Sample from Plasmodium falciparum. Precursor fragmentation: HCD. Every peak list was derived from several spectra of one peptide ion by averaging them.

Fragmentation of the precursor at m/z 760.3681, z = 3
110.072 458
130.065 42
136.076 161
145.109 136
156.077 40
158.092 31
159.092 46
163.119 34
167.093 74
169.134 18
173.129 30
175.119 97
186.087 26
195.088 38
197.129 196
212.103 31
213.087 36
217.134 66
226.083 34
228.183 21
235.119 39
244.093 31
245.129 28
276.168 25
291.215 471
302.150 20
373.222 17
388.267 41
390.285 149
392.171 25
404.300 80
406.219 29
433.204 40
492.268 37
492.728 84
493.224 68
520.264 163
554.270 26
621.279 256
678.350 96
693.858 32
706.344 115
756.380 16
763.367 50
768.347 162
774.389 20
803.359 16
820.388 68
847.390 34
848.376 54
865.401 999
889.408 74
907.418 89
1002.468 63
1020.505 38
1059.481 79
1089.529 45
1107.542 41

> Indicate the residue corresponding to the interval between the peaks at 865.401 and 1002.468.
With a residue mass of 137.059, histidine (H) matches the gap of 137.067.

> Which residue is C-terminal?
It is arginine (R).

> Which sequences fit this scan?
(+144.10)-FNNWGGSLSLGHPFGATGC(+57.02)R (0.99)

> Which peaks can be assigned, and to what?
110.07: immonium H
145.11: tag ion
158.09: y1-NH3
159.09: immonium W
167.09: internal GH-CO
175.12: y1
195.09: internal GH
217.13: internal PF-CO
235.12: internal HP
245.13: internal PF
302.15: internal PFG
392.17: y3
406.22: b2
433.20: y8^2+
492.27: a3
492.73: y9-H2O^2+
493.22: y4
520.26: b3
621.28: y6
678.35: a4
706.34: b4
756.38: b13^2+
763.37: b5
768.35: y7
803.36: b6-NH3
820.39: b6
847.39: y8-H2O
848.38: y8-NH3
865.40: y8
889.41: b7-H2O
907.42: b7
1002.47: y9
1020.51: b8
1059.48: y10
1089.53: b9-H2O
1107.54: b9

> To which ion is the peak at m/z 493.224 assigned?
For m/z 493.224, the assignment is y4: the last 4 residues (TGCR), charge 1+.

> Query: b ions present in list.
b2, b3, b4, b5, b6, b7, b8, b9 and b13.

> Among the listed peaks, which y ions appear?
y1, y3, y4, y6, y7, y8, y9 and y10.